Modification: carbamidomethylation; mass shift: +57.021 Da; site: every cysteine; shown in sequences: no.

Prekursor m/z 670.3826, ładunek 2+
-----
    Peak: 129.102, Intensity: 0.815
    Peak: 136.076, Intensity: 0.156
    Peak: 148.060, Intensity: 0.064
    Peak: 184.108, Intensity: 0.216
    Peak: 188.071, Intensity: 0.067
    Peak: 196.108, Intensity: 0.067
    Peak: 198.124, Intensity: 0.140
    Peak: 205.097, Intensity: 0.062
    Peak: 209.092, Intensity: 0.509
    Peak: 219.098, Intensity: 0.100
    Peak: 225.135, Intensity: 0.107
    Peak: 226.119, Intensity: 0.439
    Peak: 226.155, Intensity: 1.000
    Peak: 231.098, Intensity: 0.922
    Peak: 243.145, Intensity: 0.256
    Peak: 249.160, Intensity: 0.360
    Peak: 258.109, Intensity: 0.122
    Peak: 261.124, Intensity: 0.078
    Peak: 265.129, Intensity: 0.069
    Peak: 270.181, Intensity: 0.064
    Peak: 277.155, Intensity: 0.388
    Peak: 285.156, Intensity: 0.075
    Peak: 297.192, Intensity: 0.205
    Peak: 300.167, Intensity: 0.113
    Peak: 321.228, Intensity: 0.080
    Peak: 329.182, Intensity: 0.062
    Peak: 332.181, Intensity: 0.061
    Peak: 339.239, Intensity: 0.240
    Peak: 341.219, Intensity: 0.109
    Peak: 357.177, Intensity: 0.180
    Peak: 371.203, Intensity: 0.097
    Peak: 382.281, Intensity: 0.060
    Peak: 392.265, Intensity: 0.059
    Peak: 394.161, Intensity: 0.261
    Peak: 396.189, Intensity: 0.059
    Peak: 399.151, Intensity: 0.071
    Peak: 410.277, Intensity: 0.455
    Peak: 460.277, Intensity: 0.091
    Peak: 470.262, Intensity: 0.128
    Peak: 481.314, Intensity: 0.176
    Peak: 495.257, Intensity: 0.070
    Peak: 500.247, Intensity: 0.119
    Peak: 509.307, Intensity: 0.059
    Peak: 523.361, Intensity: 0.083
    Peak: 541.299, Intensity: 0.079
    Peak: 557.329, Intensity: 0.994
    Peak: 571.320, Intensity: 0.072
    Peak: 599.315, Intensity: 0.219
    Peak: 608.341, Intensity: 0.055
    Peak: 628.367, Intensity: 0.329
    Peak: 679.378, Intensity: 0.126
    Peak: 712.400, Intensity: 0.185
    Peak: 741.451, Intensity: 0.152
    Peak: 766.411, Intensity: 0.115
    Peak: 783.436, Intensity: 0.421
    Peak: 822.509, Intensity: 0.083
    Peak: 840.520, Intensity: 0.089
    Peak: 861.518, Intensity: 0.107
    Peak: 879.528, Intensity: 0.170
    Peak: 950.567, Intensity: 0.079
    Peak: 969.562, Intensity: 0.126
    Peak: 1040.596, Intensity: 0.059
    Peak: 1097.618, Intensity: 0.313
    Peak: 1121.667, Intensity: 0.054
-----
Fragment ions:
- 148.060: y1 +E
- 219.098: y2 +A
- 332.181: y3 +L
- 460.277: y4 +K
- 557.329: y5 +P
- 628.367: y6 +A
- 741.451: y7 +I
- 840.520: y8 +V
- 969.562: y9 +E
- 1040.596: y10 +A
- 1097.618: y11 +G
- 243.145: b2 +NK
- 300.167: b3 +G
- 371.203: b4 +A
- 500.247: b5 +E
- 599.315: b6 +V
- 712.400: b7 +I
- 783.436: b8 +A
- 1121.667: b11 +PKL
- 822.509: y8-H2O
- 225.135: b2-H2O
- 226.119: b2-NH3
- 766.411: b8-NH3
- 571.320: a6
- 258.109: internal GAE
- 297.192: internal APK
- 339.239: internal PKL
- 357.177: internal GAEV
- 410.277: internal IAPK
Proposed sequence: NKGAEVIAPKLAE
How sure: high
Modifications: none
Calculated mass: 1338.7507 Da
Bond coverage: 11 of 12
Species: Caenorhabditis elegans
Neutral mass: 1338.751 Da
Peptide ends: one end was not made by the enzyme

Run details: Sampled organism(s): Caenorhabditis elegans. The sample: strain: syp-4::ha(ie29); gfp::cosa-1(meIs8); genotype: HA-tagged SYP-4, GFP-tagged COSA-1; material: meiotic nuclei from germline; time: young adult (48 hours after L1); medium: peptone-enriched nematode growth medium with E. coli OP50; treatment: bait: anti-HA antibody (SYP-4::HA); extract: anti-HA immunoprecipitation, in-gel digestion. The sample was digested using chymotrypsin.